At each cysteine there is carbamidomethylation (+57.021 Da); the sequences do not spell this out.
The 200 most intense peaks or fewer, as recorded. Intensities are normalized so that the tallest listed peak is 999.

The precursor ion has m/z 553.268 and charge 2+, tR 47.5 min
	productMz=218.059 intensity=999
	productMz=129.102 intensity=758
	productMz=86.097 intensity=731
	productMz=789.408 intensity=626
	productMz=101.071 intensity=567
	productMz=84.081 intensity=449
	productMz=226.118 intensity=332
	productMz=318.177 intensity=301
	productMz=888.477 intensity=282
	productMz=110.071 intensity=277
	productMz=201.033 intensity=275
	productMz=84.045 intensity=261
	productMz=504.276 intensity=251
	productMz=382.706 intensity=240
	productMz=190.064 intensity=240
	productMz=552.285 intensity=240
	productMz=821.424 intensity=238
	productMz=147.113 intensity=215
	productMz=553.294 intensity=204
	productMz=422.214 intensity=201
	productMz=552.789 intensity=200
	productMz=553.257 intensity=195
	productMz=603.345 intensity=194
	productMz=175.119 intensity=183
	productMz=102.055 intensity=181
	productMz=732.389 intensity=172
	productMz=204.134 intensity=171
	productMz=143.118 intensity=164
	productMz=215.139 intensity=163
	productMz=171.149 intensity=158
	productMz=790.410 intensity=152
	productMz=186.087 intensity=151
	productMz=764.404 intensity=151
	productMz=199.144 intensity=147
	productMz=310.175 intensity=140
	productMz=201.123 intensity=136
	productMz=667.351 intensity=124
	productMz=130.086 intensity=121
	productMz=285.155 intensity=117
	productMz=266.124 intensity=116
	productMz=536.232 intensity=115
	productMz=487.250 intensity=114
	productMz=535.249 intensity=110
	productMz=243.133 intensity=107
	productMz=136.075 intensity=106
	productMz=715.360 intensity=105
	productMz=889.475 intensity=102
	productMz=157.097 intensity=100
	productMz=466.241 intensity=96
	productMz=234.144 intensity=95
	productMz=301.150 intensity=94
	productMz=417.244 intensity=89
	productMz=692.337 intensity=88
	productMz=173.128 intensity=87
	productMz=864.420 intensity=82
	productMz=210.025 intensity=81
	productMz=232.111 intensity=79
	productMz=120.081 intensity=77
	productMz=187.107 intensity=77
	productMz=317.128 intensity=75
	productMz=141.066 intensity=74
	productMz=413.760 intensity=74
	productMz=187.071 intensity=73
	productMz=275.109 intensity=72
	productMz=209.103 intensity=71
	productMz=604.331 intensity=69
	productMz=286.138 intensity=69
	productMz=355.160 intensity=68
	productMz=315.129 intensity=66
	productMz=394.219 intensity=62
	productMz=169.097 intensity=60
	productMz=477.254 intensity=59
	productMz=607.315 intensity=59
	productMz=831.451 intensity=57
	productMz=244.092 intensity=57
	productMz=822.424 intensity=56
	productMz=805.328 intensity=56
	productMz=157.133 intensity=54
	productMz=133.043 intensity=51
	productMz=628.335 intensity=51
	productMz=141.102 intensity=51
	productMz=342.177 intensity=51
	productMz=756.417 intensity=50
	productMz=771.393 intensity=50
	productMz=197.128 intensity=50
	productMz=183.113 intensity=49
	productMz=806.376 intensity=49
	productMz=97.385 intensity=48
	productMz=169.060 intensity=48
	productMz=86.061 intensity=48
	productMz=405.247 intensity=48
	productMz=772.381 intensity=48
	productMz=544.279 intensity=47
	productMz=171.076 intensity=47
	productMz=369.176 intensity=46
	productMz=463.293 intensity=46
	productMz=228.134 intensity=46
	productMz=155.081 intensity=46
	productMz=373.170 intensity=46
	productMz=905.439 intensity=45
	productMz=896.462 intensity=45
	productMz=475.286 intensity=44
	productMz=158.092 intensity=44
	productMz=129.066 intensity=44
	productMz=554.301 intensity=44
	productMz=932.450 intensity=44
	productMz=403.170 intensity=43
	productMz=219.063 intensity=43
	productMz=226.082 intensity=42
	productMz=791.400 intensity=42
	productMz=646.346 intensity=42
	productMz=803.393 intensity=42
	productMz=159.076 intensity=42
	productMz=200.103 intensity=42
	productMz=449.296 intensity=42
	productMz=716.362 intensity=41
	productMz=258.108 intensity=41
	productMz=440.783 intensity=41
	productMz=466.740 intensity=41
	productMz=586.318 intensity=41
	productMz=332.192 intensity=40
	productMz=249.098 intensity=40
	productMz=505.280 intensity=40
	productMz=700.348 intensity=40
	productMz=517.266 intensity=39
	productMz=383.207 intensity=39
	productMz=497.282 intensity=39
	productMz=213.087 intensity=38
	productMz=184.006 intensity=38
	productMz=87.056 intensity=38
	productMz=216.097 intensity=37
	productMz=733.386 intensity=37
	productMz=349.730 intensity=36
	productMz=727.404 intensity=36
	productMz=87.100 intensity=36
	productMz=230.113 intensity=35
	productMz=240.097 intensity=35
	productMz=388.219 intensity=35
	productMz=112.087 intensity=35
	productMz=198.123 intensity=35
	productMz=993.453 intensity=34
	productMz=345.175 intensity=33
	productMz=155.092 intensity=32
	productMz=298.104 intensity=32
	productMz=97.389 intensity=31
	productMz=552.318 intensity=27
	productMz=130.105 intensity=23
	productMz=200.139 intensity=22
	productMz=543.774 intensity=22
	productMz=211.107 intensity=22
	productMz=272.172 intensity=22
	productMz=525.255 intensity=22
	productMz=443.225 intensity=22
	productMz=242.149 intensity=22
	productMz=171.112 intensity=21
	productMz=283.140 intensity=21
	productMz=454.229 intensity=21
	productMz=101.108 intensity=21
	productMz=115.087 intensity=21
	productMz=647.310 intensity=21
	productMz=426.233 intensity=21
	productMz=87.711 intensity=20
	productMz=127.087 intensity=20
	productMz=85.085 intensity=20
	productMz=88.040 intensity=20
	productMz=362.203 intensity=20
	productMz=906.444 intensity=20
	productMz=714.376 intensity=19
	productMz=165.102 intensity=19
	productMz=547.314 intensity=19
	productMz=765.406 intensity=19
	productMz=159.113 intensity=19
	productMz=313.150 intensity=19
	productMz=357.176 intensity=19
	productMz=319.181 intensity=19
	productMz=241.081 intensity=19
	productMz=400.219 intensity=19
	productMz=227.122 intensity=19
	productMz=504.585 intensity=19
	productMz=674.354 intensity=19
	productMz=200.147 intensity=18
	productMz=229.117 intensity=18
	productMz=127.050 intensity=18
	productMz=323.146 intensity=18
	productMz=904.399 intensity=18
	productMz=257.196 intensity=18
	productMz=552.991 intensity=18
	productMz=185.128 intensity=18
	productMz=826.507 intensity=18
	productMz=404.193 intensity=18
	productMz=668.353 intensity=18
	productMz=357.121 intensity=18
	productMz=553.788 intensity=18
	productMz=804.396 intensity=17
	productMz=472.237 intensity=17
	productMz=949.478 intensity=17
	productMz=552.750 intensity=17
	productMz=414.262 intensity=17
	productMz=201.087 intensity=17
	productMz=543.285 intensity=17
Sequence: GCVGEVSVNGK 0.99
Calculated mass: 1104.5234 Da
Explained intensity: 37%
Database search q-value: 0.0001
From protein: Basement membrane-specific heparan sulfate proteoglycan core protein (HSPG2, P98160)
Position in protein: 4075-4085
Protein's organism: Homo sapiens
Measured neutral mass: 1104.521 Da
Order taken from the database: G1-C2
Assignments: b_2 (218.06); y_1-H2O (129.10); y_8 (789.41); immonium K-NH3 (84.08); y_3 (318.18); y_9 (888.48); immonium E-H2O (84.05); y_5 (504.28); a_2 (190.06); y_1 (147.11); y_6 (603.35); immonium E (102.06); y_7 (732.39); y_2 (204.13); y_8+i (790.41); y_1-NH3 (130.09); y_5-NH3 (487.25); y_7-NH3 (715.36); y_9+i (889.48); y_3-NH3 (301.15); y_4 (417.24); y_2-NH3 (187.11); b_3 (317.13); int(VGE) (286.14); immonium C(cam) (133.04); y_8-H2O (771.39); y_8-NH3 (772.38); int(GEVS) (373.17); b_2+i (219.06); y_7-NH3+i (716.36); y_6-NH3 (586.32); y_5+i (505.28); immonium N (87.06); y_7+i (733.39); y_1-H2O+i (130.11); immonium K (101.11); immonium K-NH3+i (85.09); y_7-H2O (714.38); y_3+i (319.18); y_4-NH3 (400.22)

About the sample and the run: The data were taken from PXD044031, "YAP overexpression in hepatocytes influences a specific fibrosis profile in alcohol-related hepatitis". The analysed material came from Homo sapiens. The sample: material: liver tissue; extract: insoluble fraction (RIPA pellet re-extraction). Cleaved with trypsin. Instrument: Q Exactive Plus, HCD.